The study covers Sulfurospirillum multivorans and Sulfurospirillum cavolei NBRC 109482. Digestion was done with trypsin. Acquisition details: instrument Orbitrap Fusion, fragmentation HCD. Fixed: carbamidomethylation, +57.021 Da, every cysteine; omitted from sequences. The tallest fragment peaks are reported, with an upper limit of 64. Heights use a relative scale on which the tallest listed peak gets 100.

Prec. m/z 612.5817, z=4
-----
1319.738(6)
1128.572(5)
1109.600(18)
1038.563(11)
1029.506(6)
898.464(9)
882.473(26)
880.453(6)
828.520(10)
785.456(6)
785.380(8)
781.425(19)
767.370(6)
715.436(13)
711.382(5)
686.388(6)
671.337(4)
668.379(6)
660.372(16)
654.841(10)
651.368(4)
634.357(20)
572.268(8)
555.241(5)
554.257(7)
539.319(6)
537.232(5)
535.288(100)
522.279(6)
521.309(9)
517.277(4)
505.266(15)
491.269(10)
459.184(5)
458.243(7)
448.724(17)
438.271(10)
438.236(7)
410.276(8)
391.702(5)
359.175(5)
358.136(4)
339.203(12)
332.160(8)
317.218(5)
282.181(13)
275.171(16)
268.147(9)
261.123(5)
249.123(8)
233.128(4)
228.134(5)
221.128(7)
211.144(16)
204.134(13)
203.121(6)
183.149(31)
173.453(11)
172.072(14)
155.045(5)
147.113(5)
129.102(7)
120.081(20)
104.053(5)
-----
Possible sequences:
- GNADTIVGGIMVPIAGVTFVPYAGK (99%)
Mods: none | Chemical formula: C112H179N27O32S | Precursor mass error: +1.9 ppm | Explained intensity: 76% | Protein: Porin (SMUL_3013, A0AA86DZD5) | Position in protein: 320-344
Peak assignments:
ion	m/z
imm M	104.05
imm F	120.08
y1-H2O	129.10
y1	147.11
b2-NH3	155.05
b2	172.07
int PI-CO	183.15
y2	204.13
int PI	211.14
int TF-CO	221.13
int GGI	228.13
int PY-CO	233.13
int TF	249.12
int PY	261.12
y5++	268.15
y3	275.17
int PIA	282.18
int PYA	332.16
int PIAG	339.20
b4	358.14
int GGIM	359.18
y4	438.24
int PIAGV	438.27
b5	459.18
y5	535.29
int PIAGVT	539.32
b6-H2O	554.26
b6-NH3	555.24
b6	572.27
y6	634.36
y13-H2O++	651.37
y13++	660.37
b7	671.34
b9-H2O	767.37
y7	781.43
b9	785.38
b10-H2O	880.45
y8	882.47
b10	898.46
b11	1029.51
y10	1038.56
y11	1109.60
b12	1128.57
y13	1319.74
Another precursor seems to contribute: RLDHLM(ox)NLIGELVLGK/3 at m/z 613.02, with y3 317.22, b4 522.28, y7 715.44, y8 828.52